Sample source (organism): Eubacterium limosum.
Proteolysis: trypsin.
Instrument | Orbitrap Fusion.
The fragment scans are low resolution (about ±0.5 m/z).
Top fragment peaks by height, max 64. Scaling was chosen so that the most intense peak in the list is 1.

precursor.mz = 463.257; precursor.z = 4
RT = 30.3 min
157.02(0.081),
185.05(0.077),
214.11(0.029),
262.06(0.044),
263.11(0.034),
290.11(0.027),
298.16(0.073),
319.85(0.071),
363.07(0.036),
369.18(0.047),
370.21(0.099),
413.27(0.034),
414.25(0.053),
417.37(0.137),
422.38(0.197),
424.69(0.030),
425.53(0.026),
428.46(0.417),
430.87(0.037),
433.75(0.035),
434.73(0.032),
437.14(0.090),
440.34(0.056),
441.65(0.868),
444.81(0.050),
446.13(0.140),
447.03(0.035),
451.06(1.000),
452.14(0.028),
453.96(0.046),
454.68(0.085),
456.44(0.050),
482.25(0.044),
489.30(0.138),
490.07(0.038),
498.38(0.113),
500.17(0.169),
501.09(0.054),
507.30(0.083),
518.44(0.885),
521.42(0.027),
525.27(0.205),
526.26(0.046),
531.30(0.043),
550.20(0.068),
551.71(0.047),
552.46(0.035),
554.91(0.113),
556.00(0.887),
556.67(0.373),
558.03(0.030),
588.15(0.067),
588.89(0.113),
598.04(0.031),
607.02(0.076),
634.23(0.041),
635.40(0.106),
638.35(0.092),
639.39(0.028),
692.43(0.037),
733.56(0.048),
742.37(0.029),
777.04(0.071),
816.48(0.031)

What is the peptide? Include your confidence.
SPISDNKIEEVIGHAIK [almost certain]

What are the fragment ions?
y5+: 525.27
y6+: 638.35
y8++: 433.75
y9++: 498.38
y10++: 554.91
y10+++: 370.21
y12+++: 451.06
y13++: 733.56
y14++: 777.04
y14+++: 518.44
y15+++: 556.00
b2+: 185.05
b3+: 298.16
b5+: 500.17
b7+: 742.37
b8++: 428.46
a2+: 157.02
y9-H2O++ or y13+++: 489.30
y5-H2O+ or b14+++: 507.30
b5+ isotope: 501.09
y5+ isotope: 526.26
y6+ isotope: 639.39

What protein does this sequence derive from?
Nitroreductase (B2M23_12485, A0AAC9W3Q5), residues 22 to 38 (other genes whose proteins hold it: 1).

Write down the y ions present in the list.
y5, y6, y8, y9, y10, y12, y13, y14 and y15.

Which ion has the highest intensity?
That's y12+++ at m/z 451.06, in other words the last 12 residues (NKIEEVIGHAIK), charge 3+.